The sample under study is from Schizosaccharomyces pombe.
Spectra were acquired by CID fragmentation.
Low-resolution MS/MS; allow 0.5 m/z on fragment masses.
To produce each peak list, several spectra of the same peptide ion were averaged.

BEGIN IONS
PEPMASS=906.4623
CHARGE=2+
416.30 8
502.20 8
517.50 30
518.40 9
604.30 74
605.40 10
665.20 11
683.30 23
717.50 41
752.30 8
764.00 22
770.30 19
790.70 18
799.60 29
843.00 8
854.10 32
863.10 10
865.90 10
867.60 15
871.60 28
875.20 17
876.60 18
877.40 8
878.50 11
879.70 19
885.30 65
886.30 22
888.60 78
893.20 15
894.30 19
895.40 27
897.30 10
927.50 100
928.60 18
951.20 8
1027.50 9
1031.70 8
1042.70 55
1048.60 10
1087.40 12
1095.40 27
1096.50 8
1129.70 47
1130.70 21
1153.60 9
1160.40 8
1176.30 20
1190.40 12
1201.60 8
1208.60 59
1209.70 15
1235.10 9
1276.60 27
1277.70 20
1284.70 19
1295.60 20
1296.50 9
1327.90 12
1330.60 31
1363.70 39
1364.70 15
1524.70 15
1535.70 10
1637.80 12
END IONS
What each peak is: 416.30 (y3), 604.30 (y5), 717.50 (y6), 927.50 (y8), 1042.70 (y9), 1129.70 (y10), 1276.60 (y11), 1363.70 (y12), 764.00 (y13++), 799.60 (y14++), 683.30 (b6), 770.30 (b7), 885.30 (b8), 1095.40 (b10), 1208.60 (b11), 1295.60 (b12), 1524.70 (b14), 1637.80 (b15), 665.20 (b6-H2O), 752.30 (b7-H2O), 897.30 (precursor-H2O++), 605.40 (y5 isotope), 886.30 (b8 isotope), 928.60 (y8 isotope), 1096.50 (b10 isotope), 1130.70 (y10 isotope), 1209.70 (b11 isotope), 1277.70 (y11 isotope), 1296.50 (b12 isotope), 1364.70 (y12 isotope)
Best candidate: DVAYSFSDPILSTQLR
Reliability: 0.99
Next best: -
Intensity explained: 60%
Protein: Histone acetyltransferase mst2 (mst2, Q10325)
Protein's organism: Schizosaccharomyces pombe
Residues whose order the peaks leave open: D1-V2, P9-I10